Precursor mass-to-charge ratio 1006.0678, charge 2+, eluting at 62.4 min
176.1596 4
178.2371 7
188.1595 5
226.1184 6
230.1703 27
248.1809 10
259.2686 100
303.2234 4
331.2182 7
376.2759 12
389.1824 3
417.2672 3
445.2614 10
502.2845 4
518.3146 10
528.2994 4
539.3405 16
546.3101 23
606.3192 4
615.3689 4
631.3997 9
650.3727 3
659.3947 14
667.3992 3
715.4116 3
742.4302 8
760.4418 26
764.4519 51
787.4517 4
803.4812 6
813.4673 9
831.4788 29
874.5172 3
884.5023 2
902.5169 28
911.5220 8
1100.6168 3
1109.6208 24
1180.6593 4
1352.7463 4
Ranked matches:
#1 (tmt)-TNTITAAPTFPQYK(tmt) [very strong]
PTMs: a TMT 6/10/11-plex tag on the N-terminus and a TMT 6/10/11-plex tag on K14 | Elemental formula: C87[13C]8H149N19[15N]2O26 | Matched intensity: 71% | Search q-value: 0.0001 | Protein match: Histidinol-phosphate aminotransferase (hisC, A0A0D1L6I8) | Protein's organism: Bacillus subtilis | Observed mass: 2010.121 Da | Order not shown by the fragments: P8-T9
Peak identities:
| m/z | ion |
|---|---|
| 226.1184 | internal PQ |
| 230.1703 | tag ion |
| 303.2234 | a1 |
| 331.2182 | b1 |
| 376.2759 | y1 |
| 389.1824 | internal PQY |
| 417.2672 | a2 |
| 445.2614 | b2 |
| 518.3146 | a3 |
| 528.2994 | b3-18 |
| 539.3405 | y2 |
| 546.3101 | b3 |
| 631.3997 | a4 |
| 650.3727 | y3-17 |
| 659.3947 | b4 |
| 667.3992 | y3 |
| 742.4302 | b5-18 |
| 760.4418 | b5 |
| 764.4519 | y4 |
| 803.4812 | a6 |
| 813.4673 | b6-18 |
| 831.4788 | b6 |
| 874.5172 | a7 |
| 884.5023 | b7-18 |
| 902.5169 | b7 |
| 911.5220 | y5 |
| 1100.6168 | b9 |
| 1109.6208 | y7 |
| 1180.6593 | y8 |
| 1352.7463 | y10 |

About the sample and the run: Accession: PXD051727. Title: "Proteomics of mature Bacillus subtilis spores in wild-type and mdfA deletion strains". Taxon: Bacillus subtilis PY79. Sample details: strain: PY79; material: mature spores; extract: high pH reversed-phase peptide fraction; fraction: 6. The enzyme used for digestion was trypsin. Instrument: Orbitrap Fusion.